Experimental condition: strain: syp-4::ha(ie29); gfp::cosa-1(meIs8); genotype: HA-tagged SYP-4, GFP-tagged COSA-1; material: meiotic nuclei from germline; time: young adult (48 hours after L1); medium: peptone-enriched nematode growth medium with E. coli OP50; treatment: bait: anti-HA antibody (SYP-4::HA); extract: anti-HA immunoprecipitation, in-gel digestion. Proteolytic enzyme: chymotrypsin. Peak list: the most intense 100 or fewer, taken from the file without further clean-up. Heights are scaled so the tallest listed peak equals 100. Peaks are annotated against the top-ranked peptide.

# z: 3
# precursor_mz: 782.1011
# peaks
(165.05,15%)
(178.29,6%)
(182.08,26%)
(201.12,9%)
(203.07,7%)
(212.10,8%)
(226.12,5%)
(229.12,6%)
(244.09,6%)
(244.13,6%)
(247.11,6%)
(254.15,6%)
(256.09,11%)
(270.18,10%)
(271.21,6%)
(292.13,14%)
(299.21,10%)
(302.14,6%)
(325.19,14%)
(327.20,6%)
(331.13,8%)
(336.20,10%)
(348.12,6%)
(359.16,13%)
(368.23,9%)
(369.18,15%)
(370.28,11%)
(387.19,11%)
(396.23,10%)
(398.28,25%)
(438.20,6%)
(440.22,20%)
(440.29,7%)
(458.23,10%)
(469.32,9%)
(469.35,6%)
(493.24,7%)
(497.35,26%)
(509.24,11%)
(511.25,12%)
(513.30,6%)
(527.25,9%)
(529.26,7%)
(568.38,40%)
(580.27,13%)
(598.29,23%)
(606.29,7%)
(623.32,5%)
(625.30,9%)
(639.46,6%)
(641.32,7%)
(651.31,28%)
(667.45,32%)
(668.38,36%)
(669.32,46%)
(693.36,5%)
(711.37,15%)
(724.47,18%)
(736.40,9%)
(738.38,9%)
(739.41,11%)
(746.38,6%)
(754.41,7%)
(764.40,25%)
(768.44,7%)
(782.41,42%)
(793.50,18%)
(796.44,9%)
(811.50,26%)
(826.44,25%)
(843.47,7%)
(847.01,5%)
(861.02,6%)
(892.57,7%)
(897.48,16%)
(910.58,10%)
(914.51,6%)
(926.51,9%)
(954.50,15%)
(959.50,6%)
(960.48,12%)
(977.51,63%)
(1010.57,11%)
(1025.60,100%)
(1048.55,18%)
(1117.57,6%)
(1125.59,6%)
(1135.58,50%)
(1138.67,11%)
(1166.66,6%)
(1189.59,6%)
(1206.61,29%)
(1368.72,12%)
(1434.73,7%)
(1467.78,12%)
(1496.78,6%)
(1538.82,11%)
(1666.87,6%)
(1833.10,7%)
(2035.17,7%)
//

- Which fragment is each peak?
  {"182.08": "y1", "201.12": "internal-IS", "203.07": "internal-SD", "226.12": "internal-VGS-H2O", "229.12": "internal-DL", "244.09": "internal-DQ", "244.13": "internal-VGS", "270.18": "internal-GIV", "271.21": "a3", "292.13": "y2-H2O", "299.21": "b3", "302.14": "internal-SVD", "327.20": "internal-VAVG", "331.13": "internal-SDQ", "359.16": "internal-GSVD", "370.28": "a4", "387.19": "internal-DLAS", "398.28": "b4", "469.35": "a5", "497.35": "b5", "513.30": "b11++", "568.38": "b6", "639.46": "a7", "667.45": "b7", "668.38": "internal-PRVISD", "724.47": "b8", "793.50": "b9-H2O", "811.50": "b9", "892.57": "b10-H2O", "910.58": "b10", "959.50": "y8-H2O", "960.48": "y8-NH3", "977.51": "y8", "1025.60": "b11", "1048.55": "y9", "1117.57": "y10-H2O", "1135.58": "y10", "1189.59": "y11-NH3", "1206.61": "y11", "1434.73": "y13", "1833.10": "b19", "2035.17": "b21"}

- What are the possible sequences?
  KGIVVAVGSVDLASAPRVISDQY
Probability: 0.99

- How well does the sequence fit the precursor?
  The theoretical m/z is 782.1005, which gives an error of +0.7 ppm.